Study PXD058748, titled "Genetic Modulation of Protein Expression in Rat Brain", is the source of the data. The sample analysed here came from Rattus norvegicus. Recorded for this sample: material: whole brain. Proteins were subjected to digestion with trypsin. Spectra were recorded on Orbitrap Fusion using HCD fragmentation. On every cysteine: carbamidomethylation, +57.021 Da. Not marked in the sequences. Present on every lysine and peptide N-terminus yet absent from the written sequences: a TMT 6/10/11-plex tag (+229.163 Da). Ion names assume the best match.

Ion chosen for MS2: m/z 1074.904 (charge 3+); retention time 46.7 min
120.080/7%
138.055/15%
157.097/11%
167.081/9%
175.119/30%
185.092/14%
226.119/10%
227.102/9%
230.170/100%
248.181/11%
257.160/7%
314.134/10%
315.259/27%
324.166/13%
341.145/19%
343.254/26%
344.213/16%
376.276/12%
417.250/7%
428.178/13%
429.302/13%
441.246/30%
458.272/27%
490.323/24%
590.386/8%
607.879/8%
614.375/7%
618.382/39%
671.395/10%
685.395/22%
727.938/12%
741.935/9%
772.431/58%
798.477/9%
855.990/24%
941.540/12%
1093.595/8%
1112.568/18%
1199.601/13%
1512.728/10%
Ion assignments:
m/z 175.119: y1
m/z 458.272: y4
m/z 685.395: y6
m/z 772.431: y7
m/z 1112.568: y10
m/z 1199.601: y11
m/z 1512.728: y14
m/z 343.254: b1
m/z 490.323: b2
m/z 618.382: b3
m/z 741.935: b11^2+
m/z 798.477: b12^2+
m/z 855.990: b13^2+
m/z 257.160: y2-NH3
m/z 441.246: y4-NH3
m/z 941.540: b6-NH3
m/z 315.259: a1
m/z 590.386: a3
m/z 157.097: int(PS-CO)
m/z 167.081: int(PS-H2O)
m/z 185.092: int(PS)
m/z 226.119: int(QP)
m/z 227.102: int(PE)
m/z 314.134: int(SPE)
m/z 341.145: int(PQD)
m/z 428.178: int(SPQD)
m/z 120.080: imm F
m/z 230.170: intact tag
Interpretation: LFQPSRPSLNLLDSPESPQDSQVPSVR
Confidence in the match: fairly confident, 90%
Formula: C138[13C]4H229N38[15N]O46; Share of listed intensity explained: 82%; Source protein: Phosphorylase b kinase regulatory subunit alpha, skeletal muscle isoform (Phka1, Q64649); Protein positions: 724-750; Residues whose order the peaks leave open: P4-L11, S14-E16, P18-D20, Q22-V23, P24-V26